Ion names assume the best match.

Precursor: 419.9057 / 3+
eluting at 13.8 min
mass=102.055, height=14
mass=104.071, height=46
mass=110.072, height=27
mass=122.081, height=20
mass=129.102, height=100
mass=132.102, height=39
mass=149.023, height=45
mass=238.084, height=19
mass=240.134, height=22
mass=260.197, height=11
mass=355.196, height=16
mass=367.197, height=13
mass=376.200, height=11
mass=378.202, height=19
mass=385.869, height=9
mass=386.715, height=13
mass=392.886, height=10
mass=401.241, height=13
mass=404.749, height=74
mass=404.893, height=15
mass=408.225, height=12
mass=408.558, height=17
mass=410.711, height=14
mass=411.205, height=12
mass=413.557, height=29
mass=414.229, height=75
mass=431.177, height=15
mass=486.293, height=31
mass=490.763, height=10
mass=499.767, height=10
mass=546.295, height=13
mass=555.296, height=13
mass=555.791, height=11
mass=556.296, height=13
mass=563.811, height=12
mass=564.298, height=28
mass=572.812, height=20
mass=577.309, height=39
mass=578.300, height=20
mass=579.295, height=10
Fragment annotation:
102.055 Imm-E
132.102 y1
240.134 b2-H2O
260.197 y2
355.196 KEP internal
378.202 b6-NH3++
386.715 b6++
414.229 p-NH3+++
486.293 y4
499.767 b8++
555.296 b9-NH3++
563.811 b9++
Sequence: KEKEKEPEKL [0.90]
Modifications: none
Molecular formula: C55H96N14O19
Calculated mass: 1256.6976 Da
Error: -1.9 ppm
Intensity explained: 29%
Backbone bonds with an ion: 3 of 9
Measured neutral mass: 1256.695 Da
Order not shown by the fragments: K1-E6, P7-E8

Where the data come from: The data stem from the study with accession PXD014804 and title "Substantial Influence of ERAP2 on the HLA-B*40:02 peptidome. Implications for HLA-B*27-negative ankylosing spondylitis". Source species: Homo sapiens. Sample conditions: strain: HMy2.C1R transfected with HLA-B*40:02; material: B lymphoblastoid cells; extract: HLA class I-bound peptides (W6/32 immunoaffinity, acid elution). The peptides under study were measured in the absence of a protease digestion step. The fragmentation method was HCD, and the measurements were made on Q Exactive.